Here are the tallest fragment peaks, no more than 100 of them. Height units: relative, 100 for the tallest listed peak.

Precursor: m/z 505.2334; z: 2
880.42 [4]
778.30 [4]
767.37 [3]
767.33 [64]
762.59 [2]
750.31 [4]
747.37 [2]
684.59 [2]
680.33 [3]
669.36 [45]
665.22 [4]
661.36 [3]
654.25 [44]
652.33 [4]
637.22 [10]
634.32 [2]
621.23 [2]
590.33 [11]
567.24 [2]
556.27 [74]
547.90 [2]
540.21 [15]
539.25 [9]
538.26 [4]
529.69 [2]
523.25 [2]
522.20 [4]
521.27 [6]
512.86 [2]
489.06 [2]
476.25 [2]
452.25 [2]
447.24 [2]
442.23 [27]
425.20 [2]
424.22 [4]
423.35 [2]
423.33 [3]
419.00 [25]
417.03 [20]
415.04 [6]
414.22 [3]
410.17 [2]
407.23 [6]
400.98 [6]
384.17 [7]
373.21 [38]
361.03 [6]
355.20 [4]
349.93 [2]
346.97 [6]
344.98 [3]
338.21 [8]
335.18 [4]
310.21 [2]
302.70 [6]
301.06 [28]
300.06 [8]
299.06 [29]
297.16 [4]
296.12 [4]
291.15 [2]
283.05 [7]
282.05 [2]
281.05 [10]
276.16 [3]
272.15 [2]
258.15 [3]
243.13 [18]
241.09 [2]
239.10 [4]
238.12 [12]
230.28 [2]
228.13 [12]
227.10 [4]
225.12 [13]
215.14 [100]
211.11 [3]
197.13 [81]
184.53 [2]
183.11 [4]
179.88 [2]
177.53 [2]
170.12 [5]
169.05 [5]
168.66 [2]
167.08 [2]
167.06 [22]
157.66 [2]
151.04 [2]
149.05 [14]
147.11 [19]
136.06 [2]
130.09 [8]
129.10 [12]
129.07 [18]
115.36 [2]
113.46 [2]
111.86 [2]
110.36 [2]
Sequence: EILNS[Phospho]PEK (99%)
Formula: C40H69N10O18P
Theoretical neutral mass: 1008.4529 Da
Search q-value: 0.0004
Neutral mass: 1008.452 Da
Order taken from the database: none
Interpreted peaks: y1 +K = 147.11, y2 +E = 276.16, y3 +P = 373.21, y4 +S[Phospho] = 540.21, y5 +N = 654.25, y6 +L = 767.33, y6^2 = 384.17, y7 +I = 880.42, b2 +EI = 243.13, y1-H2O = 129.10, y1-NH3 = 130.09, y2-H2O = 258.15, y3-H2O = 355.20, y4-H3PO4 = 442.23, y4-H2O = 522.20, y5-H3PO4 = 556.27, y5-NH3 = 637.22, y6-H3PO4 = 669.36, y6-NH3 = 750.31, y6-H3PO4^2 = 335.18, b2-H2O = 225.12, b3-H2O = 338.21, b4-H2O = 452.25, a2 = 215.14, PE internal = 227.10, LN internal = 228.13, NS[Phospho] internal = 282.05

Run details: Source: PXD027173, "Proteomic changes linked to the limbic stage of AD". The specimen is from Homo sapiens. Recorded for this sample: material: brain tissue, CA1 field of hippocampus; clinical group: Alzheimer's disease (Braak stage III-IV); extract: Fe(III)-IMAC phosphopeptide enrichment. The digest was prepared with trypsin. Tandem mass spectra were obtained on Q Exactive HF by means of HCD fragmentation.